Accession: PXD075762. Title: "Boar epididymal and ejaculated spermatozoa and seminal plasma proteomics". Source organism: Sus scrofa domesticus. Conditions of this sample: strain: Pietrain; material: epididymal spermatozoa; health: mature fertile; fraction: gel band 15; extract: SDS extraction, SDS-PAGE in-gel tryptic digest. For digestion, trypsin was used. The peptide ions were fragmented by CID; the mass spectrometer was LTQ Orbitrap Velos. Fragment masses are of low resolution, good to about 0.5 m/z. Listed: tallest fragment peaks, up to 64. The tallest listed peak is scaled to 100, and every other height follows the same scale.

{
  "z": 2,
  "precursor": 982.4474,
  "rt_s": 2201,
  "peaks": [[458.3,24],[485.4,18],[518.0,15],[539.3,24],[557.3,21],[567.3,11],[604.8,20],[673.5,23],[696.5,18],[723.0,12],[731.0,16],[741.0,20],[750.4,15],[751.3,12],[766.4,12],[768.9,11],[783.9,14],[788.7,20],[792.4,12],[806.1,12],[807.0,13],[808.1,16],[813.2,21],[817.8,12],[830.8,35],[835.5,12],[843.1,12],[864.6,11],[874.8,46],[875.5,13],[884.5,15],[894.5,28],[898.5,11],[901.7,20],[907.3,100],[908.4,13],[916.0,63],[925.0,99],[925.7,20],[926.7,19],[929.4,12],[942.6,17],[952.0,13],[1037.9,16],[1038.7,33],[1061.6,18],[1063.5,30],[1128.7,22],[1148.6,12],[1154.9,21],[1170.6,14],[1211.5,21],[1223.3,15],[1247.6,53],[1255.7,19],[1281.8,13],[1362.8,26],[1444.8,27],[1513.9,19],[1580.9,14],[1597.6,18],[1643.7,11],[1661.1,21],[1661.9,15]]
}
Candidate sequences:
#1 VSSDNVADLHDKYSESTP	0.99
Precursor mass error: -0.2 ppm
Explained intensity: 28%
Bonds covered: 8 of 17
Neutral mass: 1962.880 Da
Residues whose order the peaks leave open: V1-V6, D8-L9, D11-K12, S14-S16
Interpreted peaks: y9 1063.5, y12 1362.8, b7 673.5, b9 901.7, b10 1038.7, b12 1281.8, b13 1444.8, b16 2+ 874.8, b17 2+ 925.0, b5-H2O 485.4, b9-NH3 884.5, b14-H2O 1513.9, y14 2+ or b8 788.7